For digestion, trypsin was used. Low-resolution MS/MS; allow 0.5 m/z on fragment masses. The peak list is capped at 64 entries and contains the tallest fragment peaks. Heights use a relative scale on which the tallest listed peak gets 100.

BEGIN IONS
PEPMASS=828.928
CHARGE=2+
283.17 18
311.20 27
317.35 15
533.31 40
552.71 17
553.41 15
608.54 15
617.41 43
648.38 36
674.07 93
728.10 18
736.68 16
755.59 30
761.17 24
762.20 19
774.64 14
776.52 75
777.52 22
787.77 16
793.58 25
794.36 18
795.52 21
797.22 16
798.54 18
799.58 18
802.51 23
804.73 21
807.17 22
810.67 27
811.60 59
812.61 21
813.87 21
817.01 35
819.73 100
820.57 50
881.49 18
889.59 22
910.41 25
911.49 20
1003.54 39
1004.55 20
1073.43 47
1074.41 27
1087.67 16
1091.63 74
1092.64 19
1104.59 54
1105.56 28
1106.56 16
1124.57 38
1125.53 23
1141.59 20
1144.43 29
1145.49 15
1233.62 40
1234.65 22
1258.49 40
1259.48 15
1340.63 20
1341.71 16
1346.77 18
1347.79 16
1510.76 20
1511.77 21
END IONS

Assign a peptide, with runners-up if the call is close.
FYIETNLKDTDAVK (prob. 0.99)

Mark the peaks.
| m/z | ion |
|---|---|
| 819.73 | precursor-H2O^2+ |
| 674.07 | y12^2+ |
| 776.52 | y7 |
| 1104.59 | y10 |
| 617.41 | y11^2+ |
| 1233.62 | y11 |
| 533.31 | y5 |
| 1003.54 | y9 |
| 1124.57 | b9 |
| 648.38 | y6 |
| 755.59 | y13^2+ |
| 1105.56 | y10 M+1 |
| 311.20 | b2 |
| 1125.53 | b9 M+1 |
| 1234.65 | y11 M+1 |
| 777.52 | y7 M+1 |
| 889.59 | y8 |
| 1511.77 | b13 M+1 |
| 1510.76 | b13 |
| 1340.63 | b11 |
| 1004.55 | y9 M+1 |
| 1346.77 | y12 |
| 283.17 | a2 |
| 881.49 | b7 |
| 552.71 | y10^2+ |
| 1347.79 | y12 M+1 |
| 1341.71 | b11 M+1 |
| 317.35 | y3 |

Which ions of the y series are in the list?
y3, y5, y6, y7, y8, y9, y10, y11, y12 and y13.

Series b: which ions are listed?
b2, b7, b9, b11 and b13.

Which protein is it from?
Transglutaminase-like domain-containing protein (A0A8W8K4D7), residues 191 to 204; it is shared, with other genes numbering 3.

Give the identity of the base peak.
At m/z 819.73: precursor-H2O^2+, corresponding to the whole peptide after loss of water.